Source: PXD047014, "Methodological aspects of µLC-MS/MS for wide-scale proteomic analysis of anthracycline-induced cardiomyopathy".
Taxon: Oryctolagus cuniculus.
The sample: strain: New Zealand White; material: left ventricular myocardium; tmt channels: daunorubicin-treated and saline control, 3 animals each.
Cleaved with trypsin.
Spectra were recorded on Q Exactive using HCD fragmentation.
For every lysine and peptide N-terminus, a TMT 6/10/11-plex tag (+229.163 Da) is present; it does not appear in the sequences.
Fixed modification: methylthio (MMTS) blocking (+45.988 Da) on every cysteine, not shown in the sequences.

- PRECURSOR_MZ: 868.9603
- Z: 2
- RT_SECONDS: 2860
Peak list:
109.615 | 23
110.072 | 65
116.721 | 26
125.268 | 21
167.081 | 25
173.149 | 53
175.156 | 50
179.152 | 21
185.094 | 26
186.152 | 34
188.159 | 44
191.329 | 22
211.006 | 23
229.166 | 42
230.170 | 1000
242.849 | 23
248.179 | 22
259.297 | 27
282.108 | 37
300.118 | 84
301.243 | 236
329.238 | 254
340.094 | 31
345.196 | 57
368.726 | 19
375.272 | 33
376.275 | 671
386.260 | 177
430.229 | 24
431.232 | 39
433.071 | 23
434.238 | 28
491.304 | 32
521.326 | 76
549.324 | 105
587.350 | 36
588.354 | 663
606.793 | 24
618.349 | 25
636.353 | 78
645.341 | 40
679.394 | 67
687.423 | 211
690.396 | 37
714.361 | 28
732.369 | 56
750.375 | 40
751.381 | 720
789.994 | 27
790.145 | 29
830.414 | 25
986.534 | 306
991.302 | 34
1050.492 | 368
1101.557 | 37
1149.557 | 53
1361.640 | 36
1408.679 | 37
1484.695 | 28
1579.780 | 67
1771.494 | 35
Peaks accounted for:
y1+ +K: 376.275
y2+ +D: 491.304
y3+ +P: 588.354
y4+ +V: 687.423
y7+ +PSD: 986.534
y8+ +D: 1101.557
y11+ +GYS: 1408.679
b1+ +V: 329.238
b2+ +G: 386.260
b3+ +Y: 549.324
b4+ +S: 636.353
b5+ +D: 751.381
b8+ +PSD: 1050.492
b9+ +V: 1149.557
b11+ +PD: 1361.640
b4-H2O+: 618.349
a1+: 301.243
a3+: 521.326
int(PS-H2O): 167.081
int(PS): 185.094
int(SDP-H2O): 282.108
int(SDP): 300.118
cleaved tag: 230.170
Candidate: VGYSDPSDVPDK
Posterior probability: 0.99
Alternatives: none in contention
Elemental formula: C71[13C]8H123N15[15N]2O26 | Calculated monoisotopic mass: 1735.9034 Da | Protein's organism: Oryctolagus cuniculus | Neutral mass: 1735.906 Da